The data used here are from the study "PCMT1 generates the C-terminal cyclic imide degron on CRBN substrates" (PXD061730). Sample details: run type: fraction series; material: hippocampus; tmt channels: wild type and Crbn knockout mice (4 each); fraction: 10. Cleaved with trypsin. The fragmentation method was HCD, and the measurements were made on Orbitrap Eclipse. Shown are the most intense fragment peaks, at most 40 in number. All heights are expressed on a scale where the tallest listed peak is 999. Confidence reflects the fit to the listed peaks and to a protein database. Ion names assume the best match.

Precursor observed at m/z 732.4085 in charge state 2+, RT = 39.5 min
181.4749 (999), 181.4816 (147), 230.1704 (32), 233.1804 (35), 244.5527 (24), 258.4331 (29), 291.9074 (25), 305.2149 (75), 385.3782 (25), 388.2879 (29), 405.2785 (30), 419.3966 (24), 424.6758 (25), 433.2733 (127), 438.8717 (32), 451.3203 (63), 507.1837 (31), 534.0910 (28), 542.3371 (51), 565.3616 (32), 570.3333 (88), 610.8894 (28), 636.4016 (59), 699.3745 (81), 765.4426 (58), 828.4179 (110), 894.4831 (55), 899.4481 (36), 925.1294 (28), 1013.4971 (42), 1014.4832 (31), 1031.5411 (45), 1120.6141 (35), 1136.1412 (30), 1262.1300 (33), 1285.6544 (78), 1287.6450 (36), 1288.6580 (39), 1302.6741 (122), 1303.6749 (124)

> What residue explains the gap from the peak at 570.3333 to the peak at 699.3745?
The observed gap, 129.0412, agrees with the residue mass of glutamate (E), 129.0426.

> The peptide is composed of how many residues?
Residues: 7.

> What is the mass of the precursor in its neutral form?
1462.802 Da, where the mass equals 2 times (m/z − 1.00728).

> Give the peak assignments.
tag ion	305.2149
a1	405.2785
b1	433.2733
y1	451.3203
a2	542.3371
y2	565.3616
b2	570.3333
y3	636.4016
b3	699.3745
y4	765.4426
b4	828.4179
y5	894.4831
b5	899.4481
b6	1013.4971
y6	1031.5411

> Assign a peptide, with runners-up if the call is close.
[TMTpro]-QHEEANK[TMTpro]
Certainty: high, 99%

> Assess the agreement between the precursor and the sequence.
Compared with the calculated m/z (732.4085), the error amounts to -0.1 ppm.

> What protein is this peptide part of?
PC4 and SFRS1-interacting protein (PSIP1, O75475, Homo sapiens), residues 449 to 455; number of other genes with the same peptide: 1.

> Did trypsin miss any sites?
Count: 0.

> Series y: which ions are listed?
y1, y2, y3, y4, y5 and y6.